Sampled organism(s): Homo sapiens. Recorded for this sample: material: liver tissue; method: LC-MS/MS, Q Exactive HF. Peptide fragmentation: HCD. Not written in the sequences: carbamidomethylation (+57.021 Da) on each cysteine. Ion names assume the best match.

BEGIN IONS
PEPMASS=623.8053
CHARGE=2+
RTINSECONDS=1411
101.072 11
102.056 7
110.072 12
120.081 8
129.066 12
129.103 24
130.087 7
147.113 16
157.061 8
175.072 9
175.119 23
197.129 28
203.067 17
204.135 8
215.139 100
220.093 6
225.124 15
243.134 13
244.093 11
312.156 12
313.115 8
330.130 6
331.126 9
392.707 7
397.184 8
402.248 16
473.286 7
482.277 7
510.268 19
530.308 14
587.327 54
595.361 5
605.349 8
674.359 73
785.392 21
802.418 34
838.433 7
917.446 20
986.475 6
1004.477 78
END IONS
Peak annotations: {"imm. Q": 101.07, "a1": 102.06, "internal GA": 129.07, "internal SD-28": 175.07, "y1": 175.12, "internal SD": 203.07, "a2": 215.14, "b2-18": 225.12, "b2": 243.13, "internal DQ": 244.09, "b3-18": 312.16, "internal SDQ-18": 313.12, "internal SDQ": 331.13, "y9-18^2": 392.71, "y4": 402.25, "y5": 473.29, "y6": 530.31, "y7": 587.33, "y8": 674.36, "y9-17": 785.39, "y9": 802.42, "y10": 917.45, "y11-18": 986.48, "y11": 1004.48}
Likeliest peptide: EISDQSGGAGGLR
Confidence: secure, 99%
Elemental formula: C49H83N17O21 | Precursor mass error: +0.9 ppm | Explained intensity: 77% | Cleavages seen: 9 of 12 | Protein match: Transmembrane emp24 domain-containing protein 10 (TMED10, P49755) | Residues: 59-71 | Organism: Homo sapiens | Neutral mass: 1245.596 Da